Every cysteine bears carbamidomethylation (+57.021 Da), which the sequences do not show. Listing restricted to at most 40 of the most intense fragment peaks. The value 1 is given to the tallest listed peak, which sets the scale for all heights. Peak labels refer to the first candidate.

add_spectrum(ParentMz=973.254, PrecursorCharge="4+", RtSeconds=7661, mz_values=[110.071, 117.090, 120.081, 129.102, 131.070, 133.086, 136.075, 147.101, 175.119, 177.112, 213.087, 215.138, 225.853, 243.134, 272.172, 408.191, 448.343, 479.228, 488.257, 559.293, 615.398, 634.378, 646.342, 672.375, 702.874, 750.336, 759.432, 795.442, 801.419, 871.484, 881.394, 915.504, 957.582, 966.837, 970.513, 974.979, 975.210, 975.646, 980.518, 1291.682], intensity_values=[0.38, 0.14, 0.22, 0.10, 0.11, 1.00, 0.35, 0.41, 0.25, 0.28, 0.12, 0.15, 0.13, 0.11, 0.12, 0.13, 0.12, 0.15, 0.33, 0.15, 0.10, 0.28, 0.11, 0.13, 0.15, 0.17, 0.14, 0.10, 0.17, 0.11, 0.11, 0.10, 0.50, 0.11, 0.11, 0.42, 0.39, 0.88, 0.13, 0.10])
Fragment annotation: {"y3": 408.191, "y4": 479.228, "y7": 750.336, "y8": 881.394, "b2": 243.134, "b8": 980.518, "b11": 1291.682, "b11++": 646.342, "b12++": 702.874, "b13++": 759.432, "y1-H2O": 129.102, "a2": 215.138, "immonium H": 110.071, "immonium Y": 136.075}
Call: EIICHLTLPDVLLVISTLEVLYMLTEMGDVACTK
Est. probability: 90%
Elemental formula: C173H289N39O53S4 | Explained intensity: 25% | Bonds covered: 9 of 33 | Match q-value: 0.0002 | Protein: AT-rich interactive domain-containing protein 2 (ARID2, Q68CP9) | Order not fixed by the main ion series: E1-I2, I3-L8, P9-V11, V14-E26, G28-V30, C32-K34

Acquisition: Sample from Homo sapiens. Experimental condition: strain: Expi293F; material: purified recombinant PBAF complex bound to acetylated nucleosome; treatment: DSS cross-linking with ADP-BeF3. Digestion protease: trypsin. The fragmentation method was HCD, and the measurements were made on Q Exactive.